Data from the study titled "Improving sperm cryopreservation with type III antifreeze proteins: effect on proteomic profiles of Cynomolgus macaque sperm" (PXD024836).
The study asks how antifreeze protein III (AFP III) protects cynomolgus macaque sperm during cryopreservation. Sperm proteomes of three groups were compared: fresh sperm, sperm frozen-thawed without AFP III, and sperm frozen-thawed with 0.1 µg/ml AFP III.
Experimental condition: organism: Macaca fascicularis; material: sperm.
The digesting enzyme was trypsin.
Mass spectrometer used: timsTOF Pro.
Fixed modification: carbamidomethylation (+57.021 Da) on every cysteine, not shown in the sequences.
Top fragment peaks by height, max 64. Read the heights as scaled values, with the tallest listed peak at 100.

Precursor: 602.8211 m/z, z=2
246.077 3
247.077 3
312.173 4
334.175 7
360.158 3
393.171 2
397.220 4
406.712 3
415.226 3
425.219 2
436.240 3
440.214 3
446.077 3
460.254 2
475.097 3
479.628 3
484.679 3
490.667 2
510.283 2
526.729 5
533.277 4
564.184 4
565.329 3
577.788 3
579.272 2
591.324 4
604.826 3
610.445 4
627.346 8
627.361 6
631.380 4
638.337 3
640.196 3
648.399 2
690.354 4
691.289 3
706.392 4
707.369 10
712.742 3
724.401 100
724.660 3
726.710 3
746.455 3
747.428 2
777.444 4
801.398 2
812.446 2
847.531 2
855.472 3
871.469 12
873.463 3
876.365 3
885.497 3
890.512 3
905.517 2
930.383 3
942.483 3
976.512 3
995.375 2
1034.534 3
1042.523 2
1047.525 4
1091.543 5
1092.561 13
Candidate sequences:
1. LGYFPTTIHR (confidence 99%)
Modifications: none
Calculated mass: 1203.6400 Da
Backbone bonds with an ion: 6 of 9
Measured neutral mass: 1203.628 Da
Order not shown by the fragments: T6-I8, H9-R10
Annotation:
- y2, 312.173
- y5, 627.361
- y6, 724.401
- y7, 871.469
- y7++, 436.240
- y8, 1034.534
- y9, 1091.543
- b3, 334.175
- y6-H2O, 706.392
- y6-NH3, 707.369